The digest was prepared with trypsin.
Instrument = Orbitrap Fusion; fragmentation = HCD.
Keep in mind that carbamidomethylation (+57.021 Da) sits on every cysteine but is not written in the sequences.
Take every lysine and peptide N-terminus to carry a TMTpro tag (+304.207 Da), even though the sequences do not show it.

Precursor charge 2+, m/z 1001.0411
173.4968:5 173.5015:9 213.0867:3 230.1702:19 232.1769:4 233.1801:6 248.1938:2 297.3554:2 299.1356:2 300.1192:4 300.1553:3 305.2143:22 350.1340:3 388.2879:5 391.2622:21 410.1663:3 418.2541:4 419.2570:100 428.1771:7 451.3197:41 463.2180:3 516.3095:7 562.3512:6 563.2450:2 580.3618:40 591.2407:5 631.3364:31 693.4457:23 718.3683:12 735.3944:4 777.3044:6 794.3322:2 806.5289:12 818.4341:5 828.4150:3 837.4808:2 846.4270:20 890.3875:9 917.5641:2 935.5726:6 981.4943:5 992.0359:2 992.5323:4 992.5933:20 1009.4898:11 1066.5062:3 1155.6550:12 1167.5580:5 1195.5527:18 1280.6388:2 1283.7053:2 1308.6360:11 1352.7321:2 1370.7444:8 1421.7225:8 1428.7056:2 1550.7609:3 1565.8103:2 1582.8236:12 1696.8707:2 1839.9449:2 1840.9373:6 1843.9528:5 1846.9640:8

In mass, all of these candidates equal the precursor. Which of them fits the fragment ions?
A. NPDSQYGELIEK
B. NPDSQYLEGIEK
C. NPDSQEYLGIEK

A: NPDSQYGELIEK.

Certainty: confident, 99%
Peaks accounted for: 451.32 = y(1), 580.36 = y(2), 693.45 = y(3), 806.53 = y(4), 935.57 = y(5), 992.59 = y(6), 1155.66 = y(7), 1283.71 = y(8), 1370.74 = y(9), 1582.82 = y(11), 419.26 = b(1), 516.31 = b(2), 631.34 = b(3), 718.37 = b(4), 846.43 = b(5), 1009.49 = b(6), 1066.51 = b(7), 1195.55 = b(8), 1308.64 = b(9), 1421.72 = b(10), 1550.76 = b(11), 562.35 = y(2)-H2O, 917.56 = y(5)-H2O, 1352.73 = y(9)-H2O, 1565.81 = y(11)-NH3, 828.42 = b(5)-H2O, 391.26 = a(1), 818.43 = a(5), 981.49 = a(6), 1167.56 = a(8), 1280.64 = a(9), 992.04 = prec-H2O 2+, 992.53 = prec-NH3 2+, 213.09 = internal-PD, 300.12 = internal-PDS, 300.16 = internal-GEL, 350.13 = internal-YGE, 428.18 = internal-PDSQ, 463.22 = internal-YGEL, 591.24 = internal-PDSQY, 305.21 = cleaved tag